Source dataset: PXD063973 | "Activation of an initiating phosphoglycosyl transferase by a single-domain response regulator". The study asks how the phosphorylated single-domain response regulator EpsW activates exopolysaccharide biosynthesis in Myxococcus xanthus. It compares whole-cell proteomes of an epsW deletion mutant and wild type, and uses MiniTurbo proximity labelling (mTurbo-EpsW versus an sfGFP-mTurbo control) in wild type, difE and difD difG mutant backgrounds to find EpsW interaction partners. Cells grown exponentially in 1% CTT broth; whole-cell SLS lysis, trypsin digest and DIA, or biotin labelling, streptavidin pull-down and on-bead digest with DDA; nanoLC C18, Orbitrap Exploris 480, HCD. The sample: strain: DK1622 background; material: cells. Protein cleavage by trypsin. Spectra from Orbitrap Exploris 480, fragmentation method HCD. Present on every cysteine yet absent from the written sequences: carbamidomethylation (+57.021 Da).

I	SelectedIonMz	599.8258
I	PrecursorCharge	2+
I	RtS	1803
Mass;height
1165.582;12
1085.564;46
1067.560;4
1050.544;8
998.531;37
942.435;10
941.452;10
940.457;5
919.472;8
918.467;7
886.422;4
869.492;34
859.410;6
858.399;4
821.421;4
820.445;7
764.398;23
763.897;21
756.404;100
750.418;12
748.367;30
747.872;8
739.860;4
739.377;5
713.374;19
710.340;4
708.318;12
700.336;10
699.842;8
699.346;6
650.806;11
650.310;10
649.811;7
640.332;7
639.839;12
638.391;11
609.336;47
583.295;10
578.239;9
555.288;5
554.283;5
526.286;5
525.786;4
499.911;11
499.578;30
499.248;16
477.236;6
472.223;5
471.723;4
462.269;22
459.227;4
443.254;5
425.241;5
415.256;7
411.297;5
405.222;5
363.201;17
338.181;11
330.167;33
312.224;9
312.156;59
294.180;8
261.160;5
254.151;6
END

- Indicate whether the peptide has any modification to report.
  No modifications to list.

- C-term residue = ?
  R (arginine).

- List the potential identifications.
  ISEIFFVSTR (99%)

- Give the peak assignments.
  int. IF (261.16), b3-H2O (312.16), b3 (330.17), y3 (363.20), a4 (415.26), b4-H2O (425.24), b4 (443.25), y4 (462.27), int. SEIF (477.24), y5 (609.34), y6-NH3 (739.38), y6 (756.40), y7 (869.49), y8 (998.53), y9-H2O (1067.56), y9 (1085.56)

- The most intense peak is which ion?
  m/z 756.404 represents y6, namely the last 6 residues (FFVSTR), charge 1+.

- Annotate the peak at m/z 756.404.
  m/z 756.404 is labelled y6, which refers to the last 6 residues (FFVSTR), charge 1+.

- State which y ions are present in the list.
  y3, y4, y5, y6, y7, y8 and y9.